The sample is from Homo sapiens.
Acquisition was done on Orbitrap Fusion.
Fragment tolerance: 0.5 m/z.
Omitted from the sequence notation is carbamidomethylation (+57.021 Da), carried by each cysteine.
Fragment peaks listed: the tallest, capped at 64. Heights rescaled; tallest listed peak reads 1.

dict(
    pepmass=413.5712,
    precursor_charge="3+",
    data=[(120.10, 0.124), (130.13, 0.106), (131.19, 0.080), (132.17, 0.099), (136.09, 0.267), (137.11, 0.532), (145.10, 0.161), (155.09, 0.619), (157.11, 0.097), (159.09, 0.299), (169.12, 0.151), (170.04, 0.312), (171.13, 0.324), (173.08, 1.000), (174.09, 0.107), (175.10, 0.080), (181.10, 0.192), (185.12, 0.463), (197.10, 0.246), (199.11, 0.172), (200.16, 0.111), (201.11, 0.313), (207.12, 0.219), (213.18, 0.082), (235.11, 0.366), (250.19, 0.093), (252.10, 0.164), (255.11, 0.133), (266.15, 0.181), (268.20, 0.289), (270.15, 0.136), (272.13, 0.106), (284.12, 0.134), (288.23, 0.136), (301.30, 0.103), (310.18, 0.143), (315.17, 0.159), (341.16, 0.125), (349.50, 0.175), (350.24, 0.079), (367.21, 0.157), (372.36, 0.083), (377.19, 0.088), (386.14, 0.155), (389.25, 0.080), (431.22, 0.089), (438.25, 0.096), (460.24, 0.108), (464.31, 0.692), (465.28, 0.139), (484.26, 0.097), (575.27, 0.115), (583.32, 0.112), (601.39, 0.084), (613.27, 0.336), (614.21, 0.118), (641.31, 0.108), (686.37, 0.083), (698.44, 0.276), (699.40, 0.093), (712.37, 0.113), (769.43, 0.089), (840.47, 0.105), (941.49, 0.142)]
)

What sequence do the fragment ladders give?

The precursor's neutral mass is 1237.692 Da, given m/z 413.5712 and charge 3+.

y series read C-terminus first; origin at water plus a proton (19.018):
y ion 155.09: +136.07 = a gap (residues unknown)
y ion 268.20: +113.11 = L/I
y ion 367.21: +99.01 = V
y ion 464.31: +97.10 = P
y ion 601.39: +137.08 = H
y ion 698.44: +97.05 = P
y ion 769.43: +70.99 = A
y ion 840.47: +71.04 = A
y ion 941.49: +101.02 = T
Mass difference, last y ion to MH+: 297.21 = a mass that would fit C(+57.02) + H

Putting the steps together: [297.21]TAAPHPVL[136.07]. This is not a full sequence. Leu and Ile weigh the same, so both are written L.

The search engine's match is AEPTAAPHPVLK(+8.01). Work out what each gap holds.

297.21: AEP, 297.132 by calculation
136.07: K(+8.01), 136.109 by calculation
Its calculated mass is 1237.691 Da, and the precursor gives 1237.692.

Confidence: firm, 99%
Labelled peaks:
mz,ion
155.09,y1
268.20,y2
367.21,y3
464.31,y4
601.39,y5
301.30,y5^2
698.44,y6
769.43,y7
840.47,y8
941.49,y9
201.11,b2
137.11,y1-H2O
250.19,y2-H2O
583.32,y5-H2O
173.08,a2
270.15,a3
465.28,y4 iso1
699.40,y6 iso1